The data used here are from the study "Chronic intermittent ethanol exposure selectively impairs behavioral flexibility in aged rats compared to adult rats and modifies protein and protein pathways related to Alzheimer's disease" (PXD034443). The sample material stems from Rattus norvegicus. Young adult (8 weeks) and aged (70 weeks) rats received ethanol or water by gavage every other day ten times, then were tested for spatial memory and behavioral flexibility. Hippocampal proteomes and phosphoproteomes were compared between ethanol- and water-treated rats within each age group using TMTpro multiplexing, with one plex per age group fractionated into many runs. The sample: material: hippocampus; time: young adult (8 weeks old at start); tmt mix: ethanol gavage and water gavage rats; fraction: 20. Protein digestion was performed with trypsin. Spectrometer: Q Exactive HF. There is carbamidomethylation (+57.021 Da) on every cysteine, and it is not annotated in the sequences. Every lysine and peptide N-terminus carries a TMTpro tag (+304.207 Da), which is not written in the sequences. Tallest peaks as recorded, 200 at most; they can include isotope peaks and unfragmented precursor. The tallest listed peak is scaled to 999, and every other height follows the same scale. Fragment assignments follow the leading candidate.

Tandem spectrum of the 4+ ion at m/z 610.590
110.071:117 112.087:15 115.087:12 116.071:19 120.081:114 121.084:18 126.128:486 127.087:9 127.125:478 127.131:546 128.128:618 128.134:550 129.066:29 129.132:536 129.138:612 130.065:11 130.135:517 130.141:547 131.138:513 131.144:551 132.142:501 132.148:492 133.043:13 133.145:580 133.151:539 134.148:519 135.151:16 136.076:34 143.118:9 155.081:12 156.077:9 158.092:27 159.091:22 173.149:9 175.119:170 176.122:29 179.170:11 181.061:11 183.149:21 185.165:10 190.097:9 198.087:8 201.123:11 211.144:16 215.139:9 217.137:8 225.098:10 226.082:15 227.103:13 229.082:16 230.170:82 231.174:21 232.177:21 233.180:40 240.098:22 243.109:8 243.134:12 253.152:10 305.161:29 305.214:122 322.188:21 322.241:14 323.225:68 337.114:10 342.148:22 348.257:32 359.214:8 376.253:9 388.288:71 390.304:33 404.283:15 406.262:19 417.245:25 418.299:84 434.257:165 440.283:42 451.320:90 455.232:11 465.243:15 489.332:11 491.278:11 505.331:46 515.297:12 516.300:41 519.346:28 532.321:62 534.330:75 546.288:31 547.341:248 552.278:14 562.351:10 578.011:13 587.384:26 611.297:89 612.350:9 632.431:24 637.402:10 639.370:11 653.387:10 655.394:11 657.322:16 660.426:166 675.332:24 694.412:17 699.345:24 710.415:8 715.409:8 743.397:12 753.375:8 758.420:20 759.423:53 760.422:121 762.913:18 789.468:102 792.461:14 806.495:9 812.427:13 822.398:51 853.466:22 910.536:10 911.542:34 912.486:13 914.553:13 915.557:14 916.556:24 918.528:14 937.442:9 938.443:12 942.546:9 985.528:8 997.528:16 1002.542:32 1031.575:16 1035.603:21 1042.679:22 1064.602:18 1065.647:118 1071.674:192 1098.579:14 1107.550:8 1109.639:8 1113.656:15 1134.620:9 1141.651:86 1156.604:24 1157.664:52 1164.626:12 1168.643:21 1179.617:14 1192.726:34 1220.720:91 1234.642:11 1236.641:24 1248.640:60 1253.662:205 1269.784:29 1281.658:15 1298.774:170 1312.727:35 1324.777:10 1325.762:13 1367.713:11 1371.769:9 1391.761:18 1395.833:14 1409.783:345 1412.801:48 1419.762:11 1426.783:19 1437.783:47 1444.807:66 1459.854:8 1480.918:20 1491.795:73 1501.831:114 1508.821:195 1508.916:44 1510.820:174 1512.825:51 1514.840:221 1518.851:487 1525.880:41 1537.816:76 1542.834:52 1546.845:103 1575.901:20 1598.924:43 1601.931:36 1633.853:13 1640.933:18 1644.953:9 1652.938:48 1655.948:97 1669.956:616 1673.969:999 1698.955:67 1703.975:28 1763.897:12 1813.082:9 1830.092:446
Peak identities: 128.128 (reporter ion); 129.138 (reporter ion); 133.145 (reporter ion); 131.144 (reporter ion); 128.134 (reporter ion); 130.141 (reporter ion); 127.131 (reporter ion); 133.151 (reporter ion); 129.132 (reporter ion); 134.148 (reporter ion); 130.135 (reporter ion); 131.138 (reporter ion); 132.142 (reporter ion); 132.148 (reporter ion); 126.128 (reporter ion); 127.125 (reporter ion); 547.341 (b2); 175.119 (y1); 660.426 (b3); 434.257 (b1); 305.214 (whole tag); 120.081 (F immonium); 789.468 (b4); 822.398 (y6); 546.288 (y4); 176.122 (y1 M+1); 519.346 (a2); 158.092 (y1-17); 417.245 (y3); 675.332 (y5); 632.431 (a3); 406.262 (a1); 121.084 (F immonium M+1); 1391.761 (y9-17); 1031.575 (b6); 657.322 (y5-18); 135.151 (reporter ion); 112.087 (R-17 immonium); 1633.853 (y11-17)
Candidates:
- ELLEQNPGKFEELER - 0.90
Modifications: only the fixed ones | Matched intensity: 55% | Bond coverage: 10 of 14 | Protein match: TBC1 domain family, member 10b (Predicted) (Tbc1d10b, A6I9M3) | Measured neutral mass: 2438.331 Da | Order not fixed by the main ion series: Q5-N6, P7-K9, L13-E14